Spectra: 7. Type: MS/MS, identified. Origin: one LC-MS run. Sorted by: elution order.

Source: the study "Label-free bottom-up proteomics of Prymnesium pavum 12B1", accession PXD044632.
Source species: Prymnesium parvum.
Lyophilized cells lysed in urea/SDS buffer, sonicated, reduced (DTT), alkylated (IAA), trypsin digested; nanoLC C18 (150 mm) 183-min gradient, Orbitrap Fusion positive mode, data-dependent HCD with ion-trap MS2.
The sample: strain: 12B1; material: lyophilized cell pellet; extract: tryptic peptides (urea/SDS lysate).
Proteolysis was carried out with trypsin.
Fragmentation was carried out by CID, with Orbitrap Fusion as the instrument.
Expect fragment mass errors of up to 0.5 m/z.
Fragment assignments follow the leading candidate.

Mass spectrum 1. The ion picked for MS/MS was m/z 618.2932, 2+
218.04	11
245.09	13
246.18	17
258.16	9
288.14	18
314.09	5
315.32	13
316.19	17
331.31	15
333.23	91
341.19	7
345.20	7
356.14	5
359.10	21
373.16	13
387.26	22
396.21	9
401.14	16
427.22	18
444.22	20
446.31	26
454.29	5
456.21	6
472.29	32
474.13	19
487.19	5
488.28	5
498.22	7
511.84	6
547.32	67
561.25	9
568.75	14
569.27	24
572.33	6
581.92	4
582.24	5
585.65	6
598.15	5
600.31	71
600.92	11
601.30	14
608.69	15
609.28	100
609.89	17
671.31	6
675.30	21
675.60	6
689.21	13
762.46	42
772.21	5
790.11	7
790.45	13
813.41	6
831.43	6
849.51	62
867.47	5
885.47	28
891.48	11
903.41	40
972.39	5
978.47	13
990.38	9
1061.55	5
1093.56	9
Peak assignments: y2 (246.18), b3 (258.16), y3-17 (316.19), y3 (333.23), a4 (359.10), b4 (387.26), y4 (446.31), b5-18 (456.21), b5 (474.13), y5 (547.32), b6 (561.25), precursor-18^2 (609.28), b7-18 (671.31), y6 (675.30), b7 (689.21), y7 (762.46), b8 (790.45), y8-18 (831.43), y8 (849.51), b9-18 (885.47), b9 (903.41), b10-18 (972.39), y9 (978.47), b10 (990.38), b11 (1061.55), y10 (1093.56)
Peptide candidates:
  AADESSQTLSAR, 0.99

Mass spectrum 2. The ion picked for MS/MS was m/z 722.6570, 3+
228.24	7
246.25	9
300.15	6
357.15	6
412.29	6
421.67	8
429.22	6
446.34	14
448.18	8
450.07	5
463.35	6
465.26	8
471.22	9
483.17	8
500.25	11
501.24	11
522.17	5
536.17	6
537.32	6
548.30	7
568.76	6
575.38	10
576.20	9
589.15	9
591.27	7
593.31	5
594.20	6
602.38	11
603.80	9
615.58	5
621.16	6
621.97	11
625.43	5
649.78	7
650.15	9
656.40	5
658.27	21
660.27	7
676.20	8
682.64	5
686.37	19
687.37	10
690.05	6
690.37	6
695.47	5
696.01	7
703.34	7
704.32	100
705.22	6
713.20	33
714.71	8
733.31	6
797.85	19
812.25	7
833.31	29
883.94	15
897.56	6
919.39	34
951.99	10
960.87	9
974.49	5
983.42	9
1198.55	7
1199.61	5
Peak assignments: y2-18 (228.24), y2 (246.25), y12^3 (446.34), b5-18 (483.17), y13^2 (733.31), y14^2 (797.85), b8-18 (812.25), y15^2 (833.31), y16^2 (883.94), y17^2 (919.39), b18-18^2 (951.99), b18^2 (960.87), y18^2 (983.42)
Peptide candidates:
  AEQATAEETNAEESTKDDVK, 0.90

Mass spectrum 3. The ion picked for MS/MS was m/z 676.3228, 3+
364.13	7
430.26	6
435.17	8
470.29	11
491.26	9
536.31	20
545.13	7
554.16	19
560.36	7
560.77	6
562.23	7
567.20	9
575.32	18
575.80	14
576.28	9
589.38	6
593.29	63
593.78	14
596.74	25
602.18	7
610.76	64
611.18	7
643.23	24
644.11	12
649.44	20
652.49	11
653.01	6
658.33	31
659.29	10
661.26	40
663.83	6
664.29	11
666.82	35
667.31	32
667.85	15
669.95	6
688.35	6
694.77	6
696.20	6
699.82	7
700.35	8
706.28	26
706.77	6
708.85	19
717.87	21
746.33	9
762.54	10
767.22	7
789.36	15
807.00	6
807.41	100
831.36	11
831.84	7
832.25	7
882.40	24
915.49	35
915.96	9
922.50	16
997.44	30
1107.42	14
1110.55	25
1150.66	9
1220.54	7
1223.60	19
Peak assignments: y3 (364.13), y4 or b4 (435.17), y5 (536.31), b10^2 or b5-18 (554.16), y6 (593.29), b11^2 (610.76), b12-18^2 (652.49), b12^2 (661.26), y7-18 (688.35), y7 (706.28), b13-18^2 (708.85), b13^2 (717.87), b14^2 (746.33), y8-18 (789.36), y8 (807.41), b10 (1107.42), b11 (1220.54)
Peptide candidates:
  TAVYHYSGNNITLGTAC[Carbamidomethyl]GK, 0.90

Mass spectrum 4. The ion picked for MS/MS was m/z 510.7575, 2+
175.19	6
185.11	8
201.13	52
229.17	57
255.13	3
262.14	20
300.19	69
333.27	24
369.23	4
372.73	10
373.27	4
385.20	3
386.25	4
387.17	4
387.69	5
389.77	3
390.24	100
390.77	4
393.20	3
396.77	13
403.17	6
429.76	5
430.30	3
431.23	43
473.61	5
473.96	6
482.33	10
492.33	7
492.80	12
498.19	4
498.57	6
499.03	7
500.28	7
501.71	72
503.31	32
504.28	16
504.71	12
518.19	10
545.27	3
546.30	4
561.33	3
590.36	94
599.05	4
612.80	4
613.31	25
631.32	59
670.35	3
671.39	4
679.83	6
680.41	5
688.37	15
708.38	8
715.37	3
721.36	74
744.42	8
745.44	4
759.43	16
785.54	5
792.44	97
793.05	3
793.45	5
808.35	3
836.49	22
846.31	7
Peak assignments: y1 (175.19), a2 (201.13), b2 (229.17), y2 (262.14), b3 (300.19), y3 (333.27), y4-17 (373.27), y4 (390.24), y8^2 (396.77), a4 (403.17), b4 (431.23), b5-18 (500.28), precursor-18^2 (501.71), y5 (503.31), b5 (518.19), y6 (590.36), b6-18 (613.31), b6 (631.32), b7-18 (670.35), b7 (688.37), y7 (721.36), b8 (759.43), y8 (792.44)
Peptide candidates:
  DLAMSLGASR, 0.99

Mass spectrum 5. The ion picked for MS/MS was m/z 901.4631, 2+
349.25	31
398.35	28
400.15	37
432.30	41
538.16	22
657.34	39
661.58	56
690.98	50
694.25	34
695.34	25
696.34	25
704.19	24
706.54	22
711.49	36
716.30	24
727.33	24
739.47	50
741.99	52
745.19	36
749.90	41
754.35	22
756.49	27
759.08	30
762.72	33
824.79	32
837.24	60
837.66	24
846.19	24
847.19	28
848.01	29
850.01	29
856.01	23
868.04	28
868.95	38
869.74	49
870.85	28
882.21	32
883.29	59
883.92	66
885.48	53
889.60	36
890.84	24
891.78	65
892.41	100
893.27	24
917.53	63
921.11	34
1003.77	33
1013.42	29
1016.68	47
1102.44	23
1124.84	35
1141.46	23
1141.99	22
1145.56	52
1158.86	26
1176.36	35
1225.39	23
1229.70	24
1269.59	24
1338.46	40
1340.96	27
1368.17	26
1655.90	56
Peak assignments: b4 (400.15), y4 (432.30), b6 (657.34), y6 (661.58), b8 (885.48), precursor-18^2 (892.41), y8 (917.53), b9 (1013.42), y9 (1016.68), b10 (1141.46), y10 (1145.56), b11 (1269.59), b15 (1655.90)
Peptide candidates:
  SAQLEQEVQQQTTALK, 0.99

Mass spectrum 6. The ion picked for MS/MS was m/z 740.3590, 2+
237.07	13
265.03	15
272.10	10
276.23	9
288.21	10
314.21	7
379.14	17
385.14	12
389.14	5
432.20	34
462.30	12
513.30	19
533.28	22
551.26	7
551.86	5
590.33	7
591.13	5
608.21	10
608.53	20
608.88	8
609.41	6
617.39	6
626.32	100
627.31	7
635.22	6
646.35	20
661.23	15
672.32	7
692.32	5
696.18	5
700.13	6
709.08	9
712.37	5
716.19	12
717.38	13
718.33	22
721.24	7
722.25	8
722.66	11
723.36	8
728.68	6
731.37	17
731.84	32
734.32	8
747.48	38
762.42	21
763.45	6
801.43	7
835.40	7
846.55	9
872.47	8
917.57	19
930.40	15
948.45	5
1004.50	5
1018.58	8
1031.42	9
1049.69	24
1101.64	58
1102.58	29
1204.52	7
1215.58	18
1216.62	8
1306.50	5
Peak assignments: a2 (237.07), b2 (265.03), y2 (276.23), b3 (379.14), y3 (462.30), y9^2 (551.26), y4 (590.33), y10^2 (608.53), y5 (661.23), b6 (718.33), precursor-18^2 (731.37), y6 (762.42), y6 13C (763.45), b7-18 (801.43), b8-18 (872.47), y8 (1004.50), b9 (1018.58), y9 (1101.64), y9 13C (1102.58), b10 (1204.52), y10 (1215.58), y10 13C (1216.62)
Peptide candidates:
  TYNPELTAQWTR, 0.99

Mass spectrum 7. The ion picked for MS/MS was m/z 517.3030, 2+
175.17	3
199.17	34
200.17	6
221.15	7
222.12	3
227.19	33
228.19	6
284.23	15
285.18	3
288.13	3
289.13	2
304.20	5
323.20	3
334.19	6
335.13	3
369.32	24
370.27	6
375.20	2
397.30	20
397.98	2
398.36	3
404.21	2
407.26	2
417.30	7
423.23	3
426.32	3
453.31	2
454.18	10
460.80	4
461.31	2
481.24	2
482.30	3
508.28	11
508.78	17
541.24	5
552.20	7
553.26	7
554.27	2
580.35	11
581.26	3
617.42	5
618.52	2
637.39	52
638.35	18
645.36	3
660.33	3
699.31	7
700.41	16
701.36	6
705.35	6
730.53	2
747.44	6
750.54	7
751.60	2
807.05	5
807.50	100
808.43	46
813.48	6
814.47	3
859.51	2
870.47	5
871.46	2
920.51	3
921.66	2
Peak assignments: y1 (175.17), a2 (199.17), b2 (227.19), b3 (284.23), y2 (304.20), a4 (369.32), b4 (397.30), y3 (417.30), a5 (426.32), b5 (454.18), y8^2 (460.80), precursor-18^2 (508.28), y4 (580.35), y4 13C (581.26), b6 (617.42), b6 13C (618.52), y5 (637.39), y5 13C (638.35), b7 (730.53), y6 (750.54), y6 13C (751.60), y7 (807.50), y7 13C (808.43), b8 (859.51), y8 (920.51)
Peptide candidates:
  LLGLGYLER, 0.99